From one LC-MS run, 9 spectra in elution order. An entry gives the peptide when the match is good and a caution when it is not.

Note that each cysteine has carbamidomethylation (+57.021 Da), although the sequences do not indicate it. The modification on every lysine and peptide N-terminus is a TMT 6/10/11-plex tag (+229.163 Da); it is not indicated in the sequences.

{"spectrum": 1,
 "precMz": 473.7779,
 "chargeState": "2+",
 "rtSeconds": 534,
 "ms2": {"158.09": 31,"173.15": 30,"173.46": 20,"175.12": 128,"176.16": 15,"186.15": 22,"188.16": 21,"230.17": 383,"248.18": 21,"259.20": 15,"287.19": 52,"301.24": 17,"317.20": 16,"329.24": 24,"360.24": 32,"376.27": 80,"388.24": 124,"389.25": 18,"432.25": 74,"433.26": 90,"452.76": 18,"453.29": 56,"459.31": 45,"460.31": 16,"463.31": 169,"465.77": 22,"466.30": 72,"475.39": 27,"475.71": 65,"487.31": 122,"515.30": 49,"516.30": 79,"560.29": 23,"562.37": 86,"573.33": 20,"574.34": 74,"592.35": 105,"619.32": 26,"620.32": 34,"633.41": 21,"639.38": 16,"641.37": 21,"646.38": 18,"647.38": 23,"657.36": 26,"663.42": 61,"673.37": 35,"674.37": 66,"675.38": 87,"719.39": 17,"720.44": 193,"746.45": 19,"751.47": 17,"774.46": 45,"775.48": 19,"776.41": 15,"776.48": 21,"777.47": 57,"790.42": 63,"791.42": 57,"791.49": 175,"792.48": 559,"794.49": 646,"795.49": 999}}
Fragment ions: 175.12 (y1 +R), 432.25 (y4 +GTV), 329.24 (b1 +V), 515.30 (b3 +AD), 673.37 (b5 +GT), 158.09 (y1-NH3), 301.24 (a1), 487.31 (a3), 230.17 (whole tag)
Top hit: VADGTVR
Conf.: 45%
Other contenders: anything else (55%)
Measured neutral mass: 945.541 Da

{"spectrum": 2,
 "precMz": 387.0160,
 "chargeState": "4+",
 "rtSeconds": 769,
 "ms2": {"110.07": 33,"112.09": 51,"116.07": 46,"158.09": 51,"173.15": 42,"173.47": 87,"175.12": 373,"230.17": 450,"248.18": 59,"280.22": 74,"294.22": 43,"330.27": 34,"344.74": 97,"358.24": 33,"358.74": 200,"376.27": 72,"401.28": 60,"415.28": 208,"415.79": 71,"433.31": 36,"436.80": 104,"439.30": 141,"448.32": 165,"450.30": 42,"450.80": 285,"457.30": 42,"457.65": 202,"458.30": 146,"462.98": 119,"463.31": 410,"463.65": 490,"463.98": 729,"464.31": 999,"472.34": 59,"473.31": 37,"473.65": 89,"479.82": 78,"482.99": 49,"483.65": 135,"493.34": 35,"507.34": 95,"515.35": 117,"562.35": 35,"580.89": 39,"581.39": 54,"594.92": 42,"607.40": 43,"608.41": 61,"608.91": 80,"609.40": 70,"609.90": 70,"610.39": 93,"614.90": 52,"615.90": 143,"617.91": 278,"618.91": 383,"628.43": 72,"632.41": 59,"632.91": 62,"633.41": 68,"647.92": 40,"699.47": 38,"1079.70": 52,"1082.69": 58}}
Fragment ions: 175.12 (y1 +R), 479.82 (y6²⁺), 294.22 (b1²⁺ +K), 358.74 (b2²⁺ +E), 415.28 (b3²⁺ +L), 450.80 (b4²⁺ +A), 507.34 (b5²⁺ +L), 457.65 (b6³⁺ +K), 158.09 (y1-NH3), 515.35 (y2-NH3), 628.43 (y3-NH3), 699.47 (y4-NH3), 112.09 (immonium R-NH3), 230.17 (whole tag)
Top hit: KELALKR
Conf.: 90%
Other contenders: none close
Formula: C62[13C]12H132N15[15N]3O16
Theoretical neutral mass: 1544.0382 Da
Matched intensity: 26%
Measured neutral mass: 1544.035 Da

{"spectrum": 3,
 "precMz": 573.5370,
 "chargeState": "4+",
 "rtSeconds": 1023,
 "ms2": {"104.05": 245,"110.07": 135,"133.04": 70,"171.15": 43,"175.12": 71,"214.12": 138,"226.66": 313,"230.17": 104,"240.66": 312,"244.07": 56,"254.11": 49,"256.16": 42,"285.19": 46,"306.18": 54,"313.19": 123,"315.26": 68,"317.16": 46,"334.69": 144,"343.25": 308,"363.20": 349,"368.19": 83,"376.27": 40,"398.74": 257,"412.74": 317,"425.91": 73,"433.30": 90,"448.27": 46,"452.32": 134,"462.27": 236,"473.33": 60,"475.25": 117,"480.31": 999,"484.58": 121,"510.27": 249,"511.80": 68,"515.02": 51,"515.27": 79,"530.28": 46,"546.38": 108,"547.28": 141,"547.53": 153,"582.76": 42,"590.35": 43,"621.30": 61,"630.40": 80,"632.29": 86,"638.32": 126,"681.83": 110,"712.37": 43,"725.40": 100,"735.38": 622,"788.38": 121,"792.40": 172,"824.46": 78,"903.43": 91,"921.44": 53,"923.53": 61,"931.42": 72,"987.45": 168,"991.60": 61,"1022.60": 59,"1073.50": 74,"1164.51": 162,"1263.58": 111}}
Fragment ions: no assignments
Top hit: unassigned
Measured neutral mass: 2290.119 Da

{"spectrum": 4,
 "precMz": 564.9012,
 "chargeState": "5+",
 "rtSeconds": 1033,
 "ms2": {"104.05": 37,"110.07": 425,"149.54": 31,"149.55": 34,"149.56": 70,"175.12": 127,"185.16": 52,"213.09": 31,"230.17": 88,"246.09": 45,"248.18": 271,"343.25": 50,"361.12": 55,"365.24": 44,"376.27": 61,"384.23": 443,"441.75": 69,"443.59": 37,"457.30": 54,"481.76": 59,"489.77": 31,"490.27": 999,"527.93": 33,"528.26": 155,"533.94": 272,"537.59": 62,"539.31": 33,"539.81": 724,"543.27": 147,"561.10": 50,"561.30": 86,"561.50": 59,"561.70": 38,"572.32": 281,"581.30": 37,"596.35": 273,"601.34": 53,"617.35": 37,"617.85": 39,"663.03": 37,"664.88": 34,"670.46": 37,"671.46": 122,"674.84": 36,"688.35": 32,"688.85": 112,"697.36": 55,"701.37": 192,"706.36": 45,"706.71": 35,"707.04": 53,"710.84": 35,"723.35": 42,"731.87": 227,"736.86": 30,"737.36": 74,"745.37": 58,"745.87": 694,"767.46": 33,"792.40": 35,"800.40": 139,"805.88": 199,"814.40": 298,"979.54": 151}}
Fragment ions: no assignments
Top hit: unidentified
Measured neutral mass: 2819.470 Da

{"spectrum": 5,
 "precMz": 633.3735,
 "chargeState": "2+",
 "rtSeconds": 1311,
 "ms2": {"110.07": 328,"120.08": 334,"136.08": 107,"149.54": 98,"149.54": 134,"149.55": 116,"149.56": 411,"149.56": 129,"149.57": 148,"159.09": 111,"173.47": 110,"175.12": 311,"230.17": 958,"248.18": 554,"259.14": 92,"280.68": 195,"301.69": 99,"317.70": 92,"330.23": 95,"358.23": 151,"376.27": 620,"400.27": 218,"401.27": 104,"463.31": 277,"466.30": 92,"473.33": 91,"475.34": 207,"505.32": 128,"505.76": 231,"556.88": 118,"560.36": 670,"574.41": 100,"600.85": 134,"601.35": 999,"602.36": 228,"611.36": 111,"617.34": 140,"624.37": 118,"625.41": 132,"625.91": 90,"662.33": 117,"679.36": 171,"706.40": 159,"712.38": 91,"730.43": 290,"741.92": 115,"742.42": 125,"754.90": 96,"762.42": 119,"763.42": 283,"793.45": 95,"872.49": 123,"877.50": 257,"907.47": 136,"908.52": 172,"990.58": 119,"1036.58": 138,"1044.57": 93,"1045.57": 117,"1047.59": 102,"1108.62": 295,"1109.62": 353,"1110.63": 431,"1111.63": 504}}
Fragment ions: 175.12 (y1 +R), 908.52 (y8), 358.23 (b1 +Q), 617.34 (b4 +AST), 730.43 (b5 +L), 877.50 (b6 +F), 990.58 (b7 +L), 259.14 (y2-NH3), 330.23 (a1), 401.27 (a2), 624.37 (precursor-H2O²⁺), 120.08 (immonium F), 230.17 (whole tag)
Top hit: QASTLFLTR
Conf.: 80%
Other contenders: anything else (20%)
Measured neutral mass: 1264.732 Da

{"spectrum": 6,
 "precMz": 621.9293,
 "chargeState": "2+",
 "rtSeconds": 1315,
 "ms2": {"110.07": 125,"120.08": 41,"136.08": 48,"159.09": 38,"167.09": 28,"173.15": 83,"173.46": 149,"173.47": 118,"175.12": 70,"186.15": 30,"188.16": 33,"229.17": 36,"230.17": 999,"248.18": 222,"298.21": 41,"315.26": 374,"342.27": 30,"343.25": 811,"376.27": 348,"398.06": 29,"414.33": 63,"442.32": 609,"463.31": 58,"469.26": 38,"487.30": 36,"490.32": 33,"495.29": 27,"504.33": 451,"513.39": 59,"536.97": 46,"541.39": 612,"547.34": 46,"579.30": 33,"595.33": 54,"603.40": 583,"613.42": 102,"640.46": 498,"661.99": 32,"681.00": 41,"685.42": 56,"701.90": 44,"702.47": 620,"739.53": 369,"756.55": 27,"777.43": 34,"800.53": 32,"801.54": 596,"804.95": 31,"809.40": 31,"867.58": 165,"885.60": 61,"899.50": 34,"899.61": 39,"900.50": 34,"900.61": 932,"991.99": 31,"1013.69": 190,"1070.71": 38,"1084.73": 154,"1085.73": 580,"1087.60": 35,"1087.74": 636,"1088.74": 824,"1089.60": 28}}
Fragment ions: 376.27 (y1 +K), 504.33 (y2 +Q), 603.40 (y3 +V), 702.47 (y4 +V), 801.54 (y5 +V), 900.61 (y6 +V), 343.25 (b1 +I), 442.32 (b2 +V), 541.39 (b3 +V), 640.46 (b4 +V), 739.53 (b5 +V), 867.58 (b6 +Q), 487.30 (y2-NH3), 315.26 (a1), 414.33 (a2), 513.39 (a3), 613.42 (precursor-NH3²⁺), 298.21 (internal VVV), 230.17 (whole tag)
Top hit: IVVVVQK
Conf.: 90%
Other contenders: none close
Formula: C53[13C]8H109N11[15N]2O13
Theoretical neutral mass: 1241.8477 Da
Matched intensity: 65%
Measured neutral mass: 1241.844 Da

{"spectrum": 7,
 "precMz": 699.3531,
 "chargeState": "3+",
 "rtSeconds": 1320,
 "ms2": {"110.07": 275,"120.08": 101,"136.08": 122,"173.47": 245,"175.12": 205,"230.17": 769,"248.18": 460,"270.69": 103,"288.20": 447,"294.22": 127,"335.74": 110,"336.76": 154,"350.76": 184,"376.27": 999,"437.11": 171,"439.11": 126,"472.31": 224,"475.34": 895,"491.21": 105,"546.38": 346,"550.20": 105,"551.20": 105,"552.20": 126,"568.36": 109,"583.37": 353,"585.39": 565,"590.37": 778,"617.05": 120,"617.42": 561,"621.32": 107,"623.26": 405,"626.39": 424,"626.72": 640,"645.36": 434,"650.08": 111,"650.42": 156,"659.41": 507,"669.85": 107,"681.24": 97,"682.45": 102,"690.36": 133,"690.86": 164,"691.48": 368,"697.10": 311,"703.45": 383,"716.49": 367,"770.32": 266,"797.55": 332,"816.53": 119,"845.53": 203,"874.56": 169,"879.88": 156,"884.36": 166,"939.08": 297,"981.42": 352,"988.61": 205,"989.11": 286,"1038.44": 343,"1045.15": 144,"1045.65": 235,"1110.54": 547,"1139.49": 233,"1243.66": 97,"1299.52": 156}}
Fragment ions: no assignments
Top hit: unidentified
Measured neutral mass: 2095.037 Da

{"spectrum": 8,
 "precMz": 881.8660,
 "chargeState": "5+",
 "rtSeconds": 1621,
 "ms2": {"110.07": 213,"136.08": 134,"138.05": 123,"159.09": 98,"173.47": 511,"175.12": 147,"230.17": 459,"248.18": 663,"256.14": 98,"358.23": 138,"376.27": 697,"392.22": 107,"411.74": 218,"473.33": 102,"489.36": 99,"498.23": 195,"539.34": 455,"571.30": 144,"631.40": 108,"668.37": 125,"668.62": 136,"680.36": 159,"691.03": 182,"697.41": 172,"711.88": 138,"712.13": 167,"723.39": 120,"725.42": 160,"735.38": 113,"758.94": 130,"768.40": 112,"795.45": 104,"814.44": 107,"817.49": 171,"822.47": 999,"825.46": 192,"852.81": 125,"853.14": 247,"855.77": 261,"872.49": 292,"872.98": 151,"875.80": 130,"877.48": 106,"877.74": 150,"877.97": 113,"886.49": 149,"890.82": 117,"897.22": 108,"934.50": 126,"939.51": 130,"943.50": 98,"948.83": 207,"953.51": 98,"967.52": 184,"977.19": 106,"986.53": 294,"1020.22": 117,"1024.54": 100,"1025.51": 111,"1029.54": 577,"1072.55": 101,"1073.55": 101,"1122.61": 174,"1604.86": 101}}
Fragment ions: no assignments
Top hit: unidentified
Measured neutral mass: 4404.294 Da

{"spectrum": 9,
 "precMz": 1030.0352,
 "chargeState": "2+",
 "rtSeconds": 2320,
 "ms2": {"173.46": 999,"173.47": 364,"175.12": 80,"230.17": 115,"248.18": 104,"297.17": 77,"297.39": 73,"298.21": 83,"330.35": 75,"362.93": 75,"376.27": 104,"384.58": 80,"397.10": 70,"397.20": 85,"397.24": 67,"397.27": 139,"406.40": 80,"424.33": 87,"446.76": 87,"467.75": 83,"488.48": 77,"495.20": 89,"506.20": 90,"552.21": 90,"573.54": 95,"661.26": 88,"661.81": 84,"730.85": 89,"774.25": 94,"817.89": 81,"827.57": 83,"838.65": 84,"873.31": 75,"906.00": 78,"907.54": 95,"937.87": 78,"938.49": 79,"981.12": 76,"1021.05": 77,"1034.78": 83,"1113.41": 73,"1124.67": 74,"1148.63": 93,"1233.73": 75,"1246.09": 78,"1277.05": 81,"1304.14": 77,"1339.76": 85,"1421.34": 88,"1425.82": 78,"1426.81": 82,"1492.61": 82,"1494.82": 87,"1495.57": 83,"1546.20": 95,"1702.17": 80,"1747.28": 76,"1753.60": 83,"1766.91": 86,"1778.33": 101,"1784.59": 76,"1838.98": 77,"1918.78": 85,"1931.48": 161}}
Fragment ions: no assignments
Top hit: no peptide assigned
Measured neutral mass: 2058.056 Da

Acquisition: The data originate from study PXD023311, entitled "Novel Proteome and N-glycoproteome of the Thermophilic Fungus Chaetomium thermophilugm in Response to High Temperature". The analysed material came from Thermochaetoides thermophila. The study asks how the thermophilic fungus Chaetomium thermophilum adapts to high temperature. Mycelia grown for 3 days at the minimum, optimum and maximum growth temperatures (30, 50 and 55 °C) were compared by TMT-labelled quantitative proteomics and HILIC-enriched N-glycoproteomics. Sample conditions: strain: CGMCC 3.17990; material: mycelium; medium: CCM medium; time: 3 days growth; temperature: 30, 50 and 55 °C mixed in one TMT set; fraction: 12. Protease: trypsin. Note that the data were acquired on Q Exactive Plus with HCD fragmentation.